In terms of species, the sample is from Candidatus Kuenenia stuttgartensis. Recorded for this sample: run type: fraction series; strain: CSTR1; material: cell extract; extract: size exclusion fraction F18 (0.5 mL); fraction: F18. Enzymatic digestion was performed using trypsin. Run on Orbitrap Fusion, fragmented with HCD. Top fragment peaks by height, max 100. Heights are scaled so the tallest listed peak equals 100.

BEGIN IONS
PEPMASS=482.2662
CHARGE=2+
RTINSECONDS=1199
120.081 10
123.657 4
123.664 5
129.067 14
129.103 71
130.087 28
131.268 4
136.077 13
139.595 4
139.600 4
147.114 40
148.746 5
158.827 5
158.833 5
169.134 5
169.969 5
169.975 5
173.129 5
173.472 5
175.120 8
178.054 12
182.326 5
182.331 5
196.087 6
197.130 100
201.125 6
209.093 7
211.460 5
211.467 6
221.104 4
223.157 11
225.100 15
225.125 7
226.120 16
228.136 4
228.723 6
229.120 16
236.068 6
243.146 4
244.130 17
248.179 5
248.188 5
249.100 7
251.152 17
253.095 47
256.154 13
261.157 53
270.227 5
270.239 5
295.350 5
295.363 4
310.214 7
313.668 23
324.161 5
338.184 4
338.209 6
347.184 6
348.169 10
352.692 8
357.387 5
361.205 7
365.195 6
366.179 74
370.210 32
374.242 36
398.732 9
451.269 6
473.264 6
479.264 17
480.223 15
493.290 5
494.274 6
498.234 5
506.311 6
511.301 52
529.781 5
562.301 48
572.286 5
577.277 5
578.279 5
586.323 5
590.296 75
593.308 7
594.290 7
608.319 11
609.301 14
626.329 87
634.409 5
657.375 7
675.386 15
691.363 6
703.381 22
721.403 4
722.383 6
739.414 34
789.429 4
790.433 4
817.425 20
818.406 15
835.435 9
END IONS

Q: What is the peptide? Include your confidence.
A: {"[Gln->pyro-Glu]-QIIDHINK": "high, 99%"}

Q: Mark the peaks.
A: 129.103: y1-H2O; 130.087: y1-NH3; 147.114: y1; 197.130: a2; 201.125: int ID-CO; 223.157: int HI-CO; 225.100: int DH-CO; 225.125: b2; 228.136: int IN; 229.120: int ID; 243.146: y2-H2O; 244.130: y2-NH3; 251.152: int HI; 253.095: int DH; 256.154: y4++; 261.157: y2; 310.214: a3; 313.668: y5++; 338.209: b3; 361.205: y6-H2O++; 365.195: int HIN; 366.179: int IDH; 370.210: y6++; 374.242: y3; 473.264: precursor-H2O++; 479.264: int IIDH; 480.223: int DHIN; 493.290: y4-H2O; 494.274: y4-NH3; 511.301: y4; 562.301: a5; 572.286: b5-H2O; 590.296: b5; 608.319: y5-H2O; 609.301: y5-NH3; 626.329: y5; 675.386: a6; 703.381: b6; 721.403: y6-H2O; 722.383: y6-NH3; 739.414: y6; 789.429: a7; 790.433: a7 isotope; 817.425: b7

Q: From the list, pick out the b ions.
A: b2, b3, b5, b6 and b7.